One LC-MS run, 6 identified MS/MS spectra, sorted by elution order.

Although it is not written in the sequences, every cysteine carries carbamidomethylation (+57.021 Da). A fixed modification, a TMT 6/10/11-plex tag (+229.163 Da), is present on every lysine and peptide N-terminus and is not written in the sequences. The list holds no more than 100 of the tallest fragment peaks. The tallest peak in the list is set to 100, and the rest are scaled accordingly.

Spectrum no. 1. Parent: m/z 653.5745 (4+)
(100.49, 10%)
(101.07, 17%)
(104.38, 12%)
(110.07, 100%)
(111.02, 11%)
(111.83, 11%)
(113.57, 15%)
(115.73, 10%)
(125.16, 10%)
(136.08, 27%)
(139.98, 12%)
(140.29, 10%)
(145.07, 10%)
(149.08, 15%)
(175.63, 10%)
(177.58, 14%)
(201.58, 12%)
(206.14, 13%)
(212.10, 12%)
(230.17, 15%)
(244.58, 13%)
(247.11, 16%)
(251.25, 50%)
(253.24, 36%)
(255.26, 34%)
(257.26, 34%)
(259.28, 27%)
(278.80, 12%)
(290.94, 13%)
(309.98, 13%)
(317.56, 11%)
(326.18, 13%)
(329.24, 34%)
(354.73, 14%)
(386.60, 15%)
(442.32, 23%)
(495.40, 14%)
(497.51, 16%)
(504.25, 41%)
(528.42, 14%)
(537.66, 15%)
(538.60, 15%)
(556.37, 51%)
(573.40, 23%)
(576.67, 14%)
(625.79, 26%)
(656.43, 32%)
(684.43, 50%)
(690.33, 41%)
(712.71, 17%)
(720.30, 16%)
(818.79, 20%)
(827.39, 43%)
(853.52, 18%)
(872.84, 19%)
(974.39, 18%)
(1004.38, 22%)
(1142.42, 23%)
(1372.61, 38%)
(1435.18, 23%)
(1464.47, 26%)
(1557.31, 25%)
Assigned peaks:
m/z 504.25: y5
m/z 690.33: y6
m/z 827.39: y7
m/z 1372.61: y12
m/z 329.24: b1
m/z 442.32: b2
m/z 556.37: b3
m/z 684.43: b4
m/z 656.43: a4
m/z 101.07: imm Q
m/z 110.07: imm H
m/z 136.08: imm Y
m/z 230.17: tag ion
Call: VINQPAYSHGYNPNHWSQGGR
Reliability: probable, 90%
Chemical formula: C113[13C]4H168N35[15N]O33
Calculated mass: 2610.2679 Da
Explained intensity: 38%
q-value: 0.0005
From protein: TAR DNA-binding protein 43 (MGAL_10B069397, A0A8B6E5C5)
Residues: 283-303

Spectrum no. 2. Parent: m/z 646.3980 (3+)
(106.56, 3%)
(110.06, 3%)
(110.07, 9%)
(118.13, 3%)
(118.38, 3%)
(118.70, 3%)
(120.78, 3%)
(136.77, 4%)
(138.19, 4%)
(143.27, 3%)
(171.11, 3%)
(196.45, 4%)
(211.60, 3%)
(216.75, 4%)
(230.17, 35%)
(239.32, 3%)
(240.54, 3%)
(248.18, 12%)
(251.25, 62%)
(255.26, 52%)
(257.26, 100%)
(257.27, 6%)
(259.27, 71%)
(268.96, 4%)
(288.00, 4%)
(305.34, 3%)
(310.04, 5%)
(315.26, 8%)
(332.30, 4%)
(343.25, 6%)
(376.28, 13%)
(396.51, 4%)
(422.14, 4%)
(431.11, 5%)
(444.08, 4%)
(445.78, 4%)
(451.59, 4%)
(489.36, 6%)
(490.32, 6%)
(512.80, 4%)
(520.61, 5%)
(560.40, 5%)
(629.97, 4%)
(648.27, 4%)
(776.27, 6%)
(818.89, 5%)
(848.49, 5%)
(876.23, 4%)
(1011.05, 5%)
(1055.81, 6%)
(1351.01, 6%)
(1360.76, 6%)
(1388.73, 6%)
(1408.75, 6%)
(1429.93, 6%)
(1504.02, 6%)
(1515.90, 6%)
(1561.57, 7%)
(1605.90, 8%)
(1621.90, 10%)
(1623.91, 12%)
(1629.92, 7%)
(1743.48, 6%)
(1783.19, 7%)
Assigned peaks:
m/z 376.28: y1
m/z 489.36: y2
m/z 560.40: y3
m/z 343.25: b1
m/z 490.32: b2
m/z 1360.76: b8-17
m/z 315.26: a1
m/z 230.17: tag ion
Call: IFKQNSSNALK
Reliability: probable, 90%
Chemical formula: C79[13C]12H152N19[15N]3O23
Calculated mass: 1936.1714 Da
Explained intensity: 13%
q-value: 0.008
From protein: S-methyl-5'-thioadenosine phosphorylase (MGAL_10B008149, A0A8B6EJH7)
Residues: 234-244

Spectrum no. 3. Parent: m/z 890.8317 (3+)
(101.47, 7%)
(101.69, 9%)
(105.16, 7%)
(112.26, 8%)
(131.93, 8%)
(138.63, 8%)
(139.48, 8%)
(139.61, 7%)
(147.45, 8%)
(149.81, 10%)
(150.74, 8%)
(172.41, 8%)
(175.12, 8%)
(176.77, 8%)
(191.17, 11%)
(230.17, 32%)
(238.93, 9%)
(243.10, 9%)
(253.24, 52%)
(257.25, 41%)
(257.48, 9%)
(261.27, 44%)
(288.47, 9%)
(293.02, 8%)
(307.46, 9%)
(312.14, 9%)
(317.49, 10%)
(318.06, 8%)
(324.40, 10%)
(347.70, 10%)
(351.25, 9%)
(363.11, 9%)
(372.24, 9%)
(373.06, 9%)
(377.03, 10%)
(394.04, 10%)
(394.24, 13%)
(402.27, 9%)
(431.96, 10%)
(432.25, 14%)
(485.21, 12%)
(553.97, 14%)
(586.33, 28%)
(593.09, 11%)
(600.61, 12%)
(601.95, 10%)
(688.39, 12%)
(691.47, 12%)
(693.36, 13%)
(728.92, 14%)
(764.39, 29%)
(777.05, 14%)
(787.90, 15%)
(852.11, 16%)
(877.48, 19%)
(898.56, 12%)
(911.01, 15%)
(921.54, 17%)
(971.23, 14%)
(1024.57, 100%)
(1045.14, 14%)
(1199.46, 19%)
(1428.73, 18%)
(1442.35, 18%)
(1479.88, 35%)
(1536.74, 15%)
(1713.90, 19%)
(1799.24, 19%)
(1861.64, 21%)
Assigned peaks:
m/z 175.12: y1
m/z 586.33: y6
m/z 1024.57: y10
m/z 432.25: b2
m/z 693.36: b4
m/z 764.39: b5
m/z 877.48: b6
m/z 230.17: tag ion
Call: AMFNALNNSPKPVLEPVGASR
Reliability: probable, 90%
Chemical formula: C113[13C]8H198N30[15N]2O33S
Calculated mass: 2669.4729 Da
Explained intensity: 23%
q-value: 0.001
From protein: Ribosomal protein S6 kinase (MGAL_10B027742, A0A8B6C8G8)
Residues: 696-716

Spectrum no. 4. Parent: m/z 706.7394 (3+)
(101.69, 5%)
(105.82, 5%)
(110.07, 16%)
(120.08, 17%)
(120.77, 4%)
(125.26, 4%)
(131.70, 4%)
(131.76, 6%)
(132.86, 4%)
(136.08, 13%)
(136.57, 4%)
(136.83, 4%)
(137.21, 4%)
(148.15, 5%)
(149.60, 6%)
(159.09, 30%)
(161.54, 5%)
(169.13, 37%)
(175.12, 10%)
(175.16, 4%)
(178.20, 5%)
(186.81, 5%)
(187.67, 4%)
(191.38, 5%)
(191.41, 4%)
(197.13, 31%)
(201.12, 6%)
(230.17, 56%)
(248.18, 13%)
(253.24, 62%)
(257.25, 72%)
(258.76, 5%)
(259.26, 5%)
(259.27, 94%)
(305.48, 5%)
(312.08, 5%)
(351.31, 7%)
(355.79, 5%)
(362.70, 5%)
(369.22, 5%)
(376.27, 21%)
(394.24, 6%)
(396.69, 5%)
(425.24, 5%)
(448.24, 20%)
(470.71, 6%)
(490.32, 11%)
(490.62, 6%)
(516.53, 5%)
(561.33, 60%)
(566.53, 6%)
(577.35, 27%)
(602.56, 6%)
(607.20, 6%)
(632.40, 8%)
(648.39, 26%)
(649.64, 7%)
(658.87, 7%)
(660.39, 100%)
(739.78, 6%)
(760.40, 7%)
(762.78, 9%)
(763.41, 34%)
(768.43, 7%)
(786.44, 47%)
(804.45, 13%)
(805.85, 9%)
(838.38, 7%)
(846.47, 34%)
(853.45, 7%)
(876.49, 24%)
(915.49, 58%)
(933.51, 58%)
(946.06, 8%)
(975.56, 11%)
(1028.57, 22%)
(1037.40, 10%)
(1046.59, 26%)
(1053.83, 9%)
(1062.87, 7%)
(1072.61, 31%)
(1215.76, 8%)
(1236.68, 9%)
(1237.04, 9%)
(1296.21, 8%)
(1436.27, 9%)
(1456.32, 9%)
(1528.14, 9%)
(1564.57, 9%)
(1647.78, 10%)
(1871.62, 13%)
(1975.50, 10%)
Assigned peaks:
m/z 376.27: y1
m/z 490.32: y2
m/z 577.35: y3
m/z 648.39: y4
m/z 763.41: y5
m/z 876.49: y6
m/z 975.56: y7
m/z 1072.61: y8
m/z 448.24: b2
m/z 561.33: b3
m/z 660.39: b4
m/z 846.47: b5
m/z 933.51: b6
m/z 1046.59: b7
m/z 915.49: b6-18
m/z 1028.57: b7-18
m/z 632.40: a4
m/z 169.13: int. PV-28
m/z 197.13: int. PV
m/z 201.12: int. SL
m/z 425.24: int. PVID
m/z 159.09: imm W
m/z 230.17: tag ion
Call: SMLVWSLPVIDASNK
Reliability: secure, 99%
Chemical formula: C91[13C]8H162N20[15N]2O26S
Calculated mass: 2117.1960 Da
Explained intensity: 50%
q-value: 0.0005
From protein: Coatomer subunit delta (MGAL_10B042941, A0A8B6E248)
Residues: 456-470

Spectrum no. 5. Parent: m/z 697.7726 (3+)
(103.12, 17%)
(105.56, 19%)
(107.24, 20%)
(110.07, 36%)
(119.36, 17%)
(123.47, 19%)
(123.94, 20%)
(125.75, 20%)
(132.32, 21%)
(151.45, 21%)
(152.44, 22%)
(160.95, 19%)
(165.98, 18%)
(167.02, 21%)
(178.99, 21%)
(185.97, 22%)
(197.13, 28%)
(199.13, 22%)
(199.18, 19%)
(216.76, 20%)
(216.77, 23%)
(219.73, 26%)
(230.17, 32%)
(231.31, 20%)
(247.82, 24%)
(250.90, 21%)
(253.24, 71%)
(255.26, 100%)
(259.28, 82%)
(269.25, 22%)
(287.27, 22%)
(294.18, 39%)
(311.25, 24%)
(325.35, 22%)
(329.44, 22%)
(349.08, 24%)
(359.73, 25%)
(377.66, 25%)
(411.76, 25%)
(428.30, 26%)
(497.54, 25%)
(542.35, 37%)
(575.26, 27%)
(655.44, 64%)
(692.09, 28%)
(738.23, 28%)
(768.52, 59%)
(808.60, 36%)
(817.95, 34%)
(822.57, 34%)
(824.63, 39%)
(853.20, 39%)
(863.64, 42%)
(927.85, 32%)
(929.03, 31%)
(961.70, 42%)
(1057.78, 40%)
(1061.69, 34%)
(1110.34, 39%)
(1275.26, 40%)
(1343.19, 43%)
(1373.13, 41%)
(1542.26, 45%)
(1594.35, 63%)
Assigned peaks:
m/z 542.35: b3
m/z 655.44: b4
m/z 768.52: b5
m/z 1061.69: b8
m/z 692.09: p-17^3+
m/z 230.17: tag ion
Call: AIQIIPPVMPVIVDK
Reliability: probable, 90%
Chemical formula: C93[13C]8H173N19[15N]2O23S
Calculated mass: 2090.2943 Da
Explained intensity: 13%
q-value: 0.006
From protein: Beta/gamma crystallin 'Greek key' domain-containing protein (MGAL_10B016810, A0A8B6BM26)
Residues: 190-204

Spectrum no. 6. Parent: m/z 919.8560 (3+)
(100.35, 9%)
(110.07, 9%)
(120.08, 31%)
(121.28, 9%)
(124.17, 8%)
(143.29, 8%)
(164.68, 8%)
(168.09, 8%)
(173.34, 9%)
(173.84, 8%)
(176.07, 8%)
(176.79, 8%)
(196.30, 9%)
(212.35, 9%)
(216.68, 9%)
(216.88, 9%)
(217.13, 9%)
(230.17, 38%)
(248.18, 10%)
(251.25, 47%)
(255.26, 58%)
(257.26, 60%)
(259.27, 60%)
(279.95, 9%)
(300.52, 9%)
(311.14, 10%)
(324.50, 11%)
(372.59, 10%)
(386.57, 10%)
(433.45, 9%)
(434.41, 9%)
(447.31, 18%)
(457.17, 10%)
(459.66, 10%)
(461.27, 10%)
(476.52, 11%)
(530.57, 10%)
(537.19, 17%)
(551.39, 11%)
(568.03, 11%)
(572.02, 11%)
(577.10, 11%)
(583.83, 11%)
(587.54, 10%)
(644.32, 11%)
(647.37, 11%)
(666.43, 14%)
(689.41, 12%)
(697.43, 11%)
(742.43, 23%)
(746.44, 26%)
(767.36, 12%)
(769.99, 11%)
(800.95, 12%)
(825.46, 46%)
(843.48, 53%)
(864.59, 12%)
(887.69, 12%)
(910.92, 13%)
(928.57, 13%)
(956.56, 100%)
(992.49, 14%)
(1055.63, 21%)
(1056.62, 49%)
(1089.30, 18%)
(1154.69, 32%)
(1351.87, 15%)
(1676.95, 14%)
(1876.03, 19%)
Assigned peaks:
m/z 447.31: y2
m/z 689.41: y4
m/z 746.44: y5
m/z 742.43: b5
m/z 843.48: b6
m/z 956.56: b7
m/z 1055.63: b8
m/z 1154.69: b9
m/z 825.46: b6-18
m/z 928.57: a7
m/z 120.08: imm F
m/z 230.17: tag ion
Call: VNPTTTLVVISEIGNPFGNQAK
Reliability: probable, 90%
Chemical formula: C118[13C]8H207N29[15N]2O37
Calculated mass: 2756.5478 Da
Explained intensity: 33%
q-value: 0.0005
From protein: Integrin alpha third immunoglobulin-like domain-containing protein (MGAL_10B039573, A0A8B6EQK9)
Residues: 8-29

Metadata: organism=Mytilus galloprovincialis. Sample conditions: run type: fraction series; material: gills; mixed conditions: control, solvent control (acetone) and TDCPP 10 µg/L at 7 and 28 days; extract: high pH reversed-phase peptide fraction; fraction: fraction 8. The sample was digested using trypsin. Spectrometer: LTQ Orbitrap Elite.